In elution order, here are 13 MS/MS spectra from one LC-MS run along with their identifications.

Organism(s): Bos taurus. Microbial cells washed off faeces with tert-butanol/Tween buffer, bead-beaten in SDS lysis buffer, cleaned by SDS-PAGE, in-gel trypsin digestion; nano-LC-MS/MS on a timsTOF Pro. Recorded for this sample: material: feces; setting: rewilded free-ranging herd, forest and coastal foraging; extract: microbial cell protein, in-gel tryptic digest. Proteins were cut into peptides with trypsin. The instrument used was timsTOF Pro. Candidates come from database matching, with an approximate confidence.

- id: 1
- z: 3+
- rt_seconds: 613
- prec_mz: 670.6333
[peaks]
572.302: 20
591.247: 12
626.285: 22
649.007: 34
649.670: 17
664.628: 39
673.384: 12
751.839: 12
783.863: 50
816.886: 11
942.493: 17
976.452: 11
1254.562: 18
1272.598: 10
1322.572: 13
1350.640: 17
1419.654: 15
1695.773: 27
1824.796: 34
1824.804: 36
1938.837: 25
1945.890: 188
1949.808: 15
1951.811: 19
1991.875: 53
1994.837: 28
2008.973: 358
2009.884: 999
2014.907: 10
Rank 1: ANEEFM[+15.9949]ESNKM[+15.9949]HAINGR [highly likely, 90%]
Fragment annotation:
ion	m/z
b5	591.247
precursor-H2O+++	664.628
y13++	783.863
y8	942.493
y11	1272.598
y12	1419.654
y14	1695.773
y15	1824.804
y16	1938.837
precursor	2009.884

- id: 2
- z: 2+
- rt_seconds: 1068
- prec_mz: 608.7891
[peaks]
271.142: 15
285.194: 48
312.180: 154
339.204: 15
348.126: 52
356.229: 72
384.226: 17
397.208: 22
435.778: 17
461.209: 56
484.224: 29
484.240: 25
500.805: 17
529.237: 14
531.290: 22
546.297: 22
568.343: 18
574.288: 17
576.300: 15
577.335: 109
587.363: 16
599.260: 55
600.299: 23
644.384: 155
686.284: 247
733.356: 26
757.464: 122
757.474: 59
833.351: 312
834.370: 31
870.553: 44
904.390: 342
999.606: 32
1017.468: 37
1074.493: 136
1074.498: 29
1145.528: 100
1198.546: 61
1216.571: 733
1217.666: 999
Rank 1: AAGLAFSDGDHR [almost certain, 99%]
Fragment annotation:
ion	m/z
y2	312.180
a5	356.229
b5	384.226
y4	484.224
y10-NH3++	529.237
b6	531.290
y5	599.260
y6	686.284
b8	733.356
y7	833.351
y8	904.390
y9	1017.468
y10	1074.498
y11	1145.528
precursor	1216.571

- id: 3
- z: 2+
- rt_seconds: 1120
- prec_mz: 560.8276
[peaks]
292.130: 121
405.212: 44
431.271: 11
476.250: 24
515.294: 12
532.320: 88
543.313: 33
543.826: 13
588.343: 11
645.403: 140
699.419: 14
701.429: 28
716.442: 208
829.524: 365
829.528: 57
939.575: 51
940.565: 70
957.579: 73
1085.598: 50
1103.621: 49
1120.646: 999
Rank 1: YQLAITQRK [almost certain, 99%]
Fragment annotation:
ion	m/z
b2	292.130
b3	405.212
y3	431.271
b4	476.250
y4-NH3	515.294
y4	532.320
y5	645.403
y6-NH3	699.419
y6	716.442
y7	829.524
y8-H2O	939.575
y8-NH3	940.565
y8	957.579
precursor	1120.646

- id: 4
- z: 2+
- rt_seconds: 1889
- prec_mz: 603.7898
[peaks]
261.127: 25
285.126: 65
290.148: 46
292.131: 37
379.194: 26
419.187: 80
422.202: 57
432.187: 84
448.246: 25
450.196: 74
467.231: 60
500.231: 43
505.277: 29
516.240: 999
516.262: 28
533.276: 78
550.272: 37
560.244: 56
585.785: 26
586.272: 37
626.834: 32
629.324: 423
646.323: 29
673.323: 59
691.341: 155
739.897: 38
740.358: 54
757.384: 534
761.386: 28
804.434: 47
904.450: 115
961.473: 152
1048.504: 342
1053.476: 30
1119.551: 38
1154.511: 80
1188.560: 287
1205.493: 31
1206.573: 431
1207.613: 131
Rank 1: SASGFQLPEDR [almost certain, 99%]
Fragment annotation:
ion	m/z
y2	290.148
int(SGF)	292.131
y6++	379.194
y3	419.187
a5	422.202
b5-H2O	432.187
b5	450.196
y4	516.240
b6-H2O	560.244
y5	629.324
b7-H2O	673.323
b7	691.341
y6-NH3	740.358
y6	757.384
y7	904.450
y8	961.473
y9	1048.504
y10	1119.551
precursor	1206.573

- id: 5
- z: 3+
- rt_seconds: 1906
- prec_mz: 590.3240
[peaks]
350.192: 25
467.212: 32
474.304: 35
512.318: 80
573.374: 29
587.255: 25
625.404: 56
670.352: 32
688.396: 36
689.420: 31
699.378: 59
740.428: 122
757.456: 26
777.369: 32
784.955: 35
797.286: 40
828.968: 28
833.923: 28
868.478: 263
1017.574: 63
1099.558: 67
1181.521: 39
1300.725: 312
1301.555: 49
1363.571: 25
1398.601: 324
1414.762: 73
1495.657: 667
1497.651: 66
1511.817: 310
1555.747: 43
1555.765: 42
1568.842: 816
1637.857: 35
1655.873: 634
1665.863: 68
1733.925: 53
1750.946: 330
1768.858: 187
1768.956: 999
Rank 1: LSGPNPSVSNKDVSVLR [almost certain, 99%]
Fragment annotation:
ion	m/z
y4	474.304
y5	573.374
y6	688.396
y13-NH3++	699.378
y9	1017.574
y12	1300.725
y13	1414.762
y14	1511.817
y15	1568.842
y16-H2O	1637.857
y16	1655.873
precursor	1768.956

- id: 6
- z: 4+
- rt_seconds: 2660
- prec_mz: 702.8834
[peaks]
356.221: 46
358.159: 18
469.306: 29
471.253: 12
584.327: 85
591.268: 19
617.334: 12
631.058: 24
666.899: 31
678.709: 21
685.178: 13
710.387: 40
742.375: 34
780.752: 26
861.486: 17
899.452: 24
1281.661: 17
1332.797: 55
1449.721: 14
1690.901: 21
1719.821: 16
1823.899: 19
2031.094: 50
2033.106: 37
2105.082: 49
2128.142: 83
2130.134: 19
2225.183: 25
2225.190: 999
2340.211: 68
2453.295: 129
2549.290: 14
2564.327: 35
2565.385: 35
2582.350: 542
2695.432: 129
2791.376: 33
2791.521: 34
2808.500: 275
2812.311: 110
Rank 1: LLELDPPPKDNEDLGTRKPVSFTVK [highly likely, 90%]
Fragment annotation:
ion	m/z
b3	356.221
int(ELD)	358.159
b4	469.306
b5	584.327
y12++	666.899
b19+++	710.387
y21+++	780.752
y12	1332.797
y15	1690.901
y18	2031.094
y19	2128.142
y20	2225.190
y21	2340.211
y22	2453.295
y23-H2O	2564.327
y23	2582.350
y24	2695.432
precursor	2808.500

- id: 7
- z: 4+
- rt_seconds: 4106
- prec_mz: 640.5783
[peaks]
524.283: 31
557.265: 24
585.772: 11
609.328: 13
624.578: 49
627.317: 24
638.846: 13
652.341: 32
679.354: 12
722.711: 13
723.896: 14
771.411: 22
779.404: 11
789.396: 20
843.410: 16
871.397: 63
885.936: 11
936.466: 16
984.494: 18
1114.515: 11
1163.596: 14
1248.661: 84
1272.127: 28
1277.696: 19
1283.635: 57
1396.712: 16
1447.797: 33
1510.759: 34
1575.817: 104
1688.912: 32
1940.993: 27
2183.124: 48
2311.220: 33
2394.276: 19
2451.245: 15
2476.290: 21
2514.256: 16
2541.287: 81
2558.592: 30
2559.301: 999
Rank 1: M[+15.9949]TKLEDHLEGIINIFHQYSVR [almost certain, 99%]
Fragment annotation:
ion	m/z
y4	524.283
b9++	557.265
b10++	585.772
y15+++	609.328
precursor-CH4SO++++	624.578
y10++	638.846
y5	652.341
b17+++	679.354
y12++	723.896
y13-H2O++	779.404
y6	789.396
b7	871.397
y7	936.466
b8	984.494
y9	1163.596
b11	1283.635
b12	1396.712
b13	1510.759
y13	1575.817
y14	1688.912
y16	1940.993
y18	2183.124
y19	2311.220
y20-H2O	2394.276
precursor	2559.301

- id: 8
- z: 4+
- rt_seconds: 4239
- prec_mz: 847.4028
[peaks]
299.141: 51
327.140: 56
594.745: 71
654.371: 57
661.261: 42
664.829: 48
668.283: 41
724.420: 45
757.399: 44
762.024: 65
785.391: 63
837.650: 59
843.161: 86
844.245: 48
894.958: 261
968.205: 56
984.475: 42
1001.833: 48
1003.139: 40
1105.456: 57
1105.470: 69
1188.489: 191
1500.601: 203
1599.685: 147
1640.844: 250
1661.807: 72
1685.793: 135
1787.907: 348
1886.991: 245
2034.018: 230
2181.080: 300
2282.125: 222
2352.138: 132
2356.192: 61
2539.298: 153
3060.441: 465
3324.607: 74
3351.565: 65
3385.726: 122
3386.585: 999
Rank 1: YYGGGYGSTQATFM[+15.9949]VFQALAQYQKDVPDHK [highly likely, 90%]
Fragment annotation:
ion	m/z
a2	299.141
b2	327.140
b6	661.261
y11++	664.829
y27+++	1001.833
b11	1105.456
b12-H2O	1188.489
b14	1500.601
b15	1599.685
y14	1640.844
y15	1787.907
y16	1886.991
y17	2034.018
y18	2181.080
y19	2282.125
y28	3060.441
precursor	3386.585

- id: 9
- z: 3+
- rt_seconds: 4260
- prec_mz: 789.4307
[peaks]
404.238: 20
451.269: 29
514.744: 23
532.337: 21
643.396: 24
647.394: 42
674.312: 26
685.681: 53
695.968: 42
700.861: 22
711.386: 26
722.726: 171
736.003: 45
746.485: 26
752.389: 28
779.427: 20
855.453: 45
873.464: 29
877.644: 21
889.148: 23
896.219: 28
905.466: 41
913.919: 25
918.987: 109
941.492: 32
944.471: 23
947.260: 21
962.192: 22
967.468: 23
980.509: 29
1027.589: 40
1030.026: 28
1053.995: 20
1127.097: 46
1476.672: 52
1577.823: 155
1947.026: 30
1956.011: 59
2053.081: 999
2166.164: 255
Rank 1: ISLPFVNSSVSSLTGLM[+15.9949]SNIRK [highly likely, 90%]
Fragment annotation:
ion	m/z
y13++	711.386
y20+++	722.726
y16++	855.453
y21++	1127.097
y15-H2O	1577.823
y18	1956.011
y19	2053.081
y20	2166.164

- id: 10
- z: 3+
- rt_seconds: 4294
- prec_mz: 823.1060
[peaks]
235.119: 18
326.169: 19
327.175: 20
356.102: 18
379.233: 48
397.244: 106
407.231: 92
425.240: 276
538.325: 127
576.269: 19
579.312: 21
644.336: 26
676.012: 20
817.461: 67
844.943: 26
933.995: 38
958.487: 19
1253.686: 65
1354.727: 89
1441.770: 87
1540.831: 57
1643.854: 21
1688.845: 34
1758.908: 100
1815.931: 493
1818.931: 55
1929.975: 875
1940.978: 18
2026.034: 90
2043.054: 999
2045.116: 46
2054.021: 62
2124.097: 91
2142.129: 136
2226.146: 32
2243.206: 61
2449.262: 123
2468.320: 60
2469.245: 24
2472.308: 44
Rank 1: [-17.0265]-QLTVLNGAM[+15.9949]VSTPHYSPGLLIEK [highly likely, 90%]
Fragment annotation:
ion	m/z
int(PH)	235.119
b3	326.169
a4	397.244
b4-H2O	407.231
b4	425.240
b5	538.325
y11	1253.686
y12	1354.727
y13	1441.770
y14	1540.831
y16	1758.908
y17	1815.931
y18	1929.975
y19-NH3	2026.034
y19	2043.054
y20-H2O	2124.097
y20	2142.129
y21-NH3	2226.146

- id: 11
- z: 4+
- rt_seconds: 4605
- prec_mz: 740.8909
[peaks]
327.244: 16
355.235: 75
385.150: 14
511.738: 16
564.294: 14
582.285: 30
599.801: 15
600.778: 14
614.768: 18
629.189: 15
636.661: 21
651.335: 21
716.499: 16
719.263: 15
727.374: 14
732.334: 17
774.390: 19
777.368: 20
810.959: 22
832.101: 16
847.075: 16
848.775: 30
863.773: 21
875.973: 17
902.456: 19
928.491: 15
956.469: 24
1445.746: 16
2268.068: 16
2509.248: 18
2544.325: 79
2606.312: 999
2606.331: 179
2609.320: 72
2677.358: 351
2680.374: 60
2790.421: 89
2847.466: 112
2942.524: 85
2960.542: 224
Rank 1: LGIAPQIQDLLGKVDFTEEEISNM[+15.9949]RK [highly likely, 90%]
Fragment annotation:
ion	m/z
b4	355.235
y4	564.294
y5	651.335
y16++	956.469
y21	2509.248
y22	2606.312
y23	2677.358
y24	2790.421
y25	2847.466
precursor	2960.542

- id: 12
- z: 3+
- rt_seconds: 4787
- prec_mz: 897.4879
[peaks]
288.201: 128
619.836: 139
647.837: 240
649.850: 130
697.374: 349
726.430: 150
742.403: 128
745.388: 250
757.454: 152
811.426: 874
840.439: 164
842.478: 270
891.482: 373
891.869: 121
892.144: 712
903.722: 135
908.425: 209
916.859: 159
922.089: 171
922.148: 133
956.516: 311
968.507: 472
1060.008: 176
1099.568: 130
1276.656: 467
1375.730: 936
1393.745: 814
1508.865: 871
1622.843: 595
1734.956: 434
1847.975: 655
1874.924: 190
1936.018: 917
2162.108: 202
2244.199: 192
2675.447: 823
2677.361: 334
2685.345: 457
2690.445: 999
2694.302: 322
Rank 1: KLDTM[+15.9949]GFTVLATVLDLNSPGALELR [highly likely, 90%]
Fragment annotation:
ion	m/z
y2	288.201
b12++	647.837
b13++	697.374
b14-NH3++	745.388
b15++	811.426
y8	842.478
precursor-H2O+++	891.482
y9	956.516
b18++	968.507
b12-H2O	1276.656
b13-H2O	1375.730
b13	1393.745
b16	1734.956
b18	1936.018
precursor	2690.445

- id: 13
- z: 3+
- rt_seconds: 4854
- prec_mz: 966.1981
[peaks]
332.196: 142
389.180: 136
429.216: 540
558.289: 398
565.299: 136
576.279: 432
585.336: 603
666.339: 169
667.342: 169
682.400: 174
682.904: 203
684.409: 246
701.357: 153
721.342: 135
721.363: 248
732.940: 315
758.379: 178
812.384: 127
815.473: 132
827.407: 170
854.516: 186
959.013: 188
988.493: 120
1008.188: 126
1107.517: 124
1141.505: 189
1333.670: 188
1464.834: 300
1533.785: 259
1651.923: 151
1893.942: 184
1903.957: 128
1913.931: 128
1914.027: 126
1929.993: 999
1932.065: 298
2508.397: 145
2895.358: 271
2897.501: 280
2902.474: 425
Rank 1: ASETPTLQGLSFTVTPGELLAVVGPVGAGK [highly likely, 90%]
Fragment annotation:
ion	m/z
y4	332.196
y7	585.336
y15++	682.400
y15++ isotope	682.904
y8	684.409
y10	854.516
b13	1333.670
y16	1464.834
b15	1533.785
b19	1929.993
y26	2508.397